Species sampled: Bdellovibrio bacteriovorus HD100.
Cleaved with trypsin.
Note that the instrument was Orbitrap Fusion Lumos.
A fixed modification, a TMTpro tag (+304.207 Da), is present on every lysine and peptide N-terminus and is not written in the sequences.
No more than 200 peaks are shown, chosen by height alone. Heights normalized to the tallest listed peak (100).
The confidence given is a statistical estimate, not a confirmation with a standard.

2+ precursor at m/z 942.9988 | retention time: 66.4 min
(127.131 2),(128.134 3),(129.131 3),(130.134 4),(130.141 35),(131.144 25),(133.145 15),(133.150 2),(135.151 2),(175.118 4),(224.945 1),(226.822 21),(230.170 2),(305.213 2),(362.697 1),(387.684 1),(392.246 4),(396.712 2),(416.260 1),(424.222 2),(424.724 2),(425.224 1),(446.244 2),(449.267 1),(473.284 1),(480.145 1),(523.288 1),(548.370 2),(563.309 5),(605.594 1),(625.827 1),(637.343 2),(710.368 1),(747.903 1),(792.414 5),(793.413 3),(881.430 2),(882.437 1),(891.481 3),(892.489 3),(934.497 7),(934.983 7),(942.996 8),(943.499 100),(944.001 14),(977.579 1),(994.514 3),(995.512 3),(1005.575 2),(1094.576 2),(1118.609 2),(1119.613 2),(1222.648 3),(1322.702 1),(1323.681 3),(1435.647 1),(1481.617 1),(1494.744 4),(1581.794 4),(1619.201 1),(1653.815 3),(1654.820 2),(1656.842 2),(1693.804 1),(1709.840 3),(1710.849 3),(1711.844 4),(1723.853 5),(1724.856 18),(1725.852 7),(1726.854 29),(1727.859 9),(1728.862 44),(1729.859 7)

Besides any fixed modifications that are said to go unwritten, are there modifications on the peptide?
Nope.

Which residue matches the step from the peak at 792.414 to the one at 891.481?
The spacing of 99.067 matches valine (V), whose residue mass is 99.068.

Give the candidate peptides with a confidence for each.
* SGNTQVLNMYGGLAR (confidence 99%)

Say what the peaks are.
175.118 y1, 416.260 y4, 473.284 y5, 881.430 y8, 994.514 y9, 392.246 b1, 449.267 b2, 563.309 b3, 792.414 b5, 891.481 b6, 1118.609 b8, 942.996 precursor^2+, 305.213 cleaved tag, 127.131 reporter ion, 128.134 reporter ion, 129.131 reporter ion, 130.134 reporter ion, 130.141 reporter ion, 131.144 reporter ion, 133.145 reporter ion, 133.150 reporter ion, 135.151 reporter ion, 793.413 b5 13C, 882.437 y8 13C, 892.489 b6 13C, 995.512 y9 13C, 1119.613 b8 13C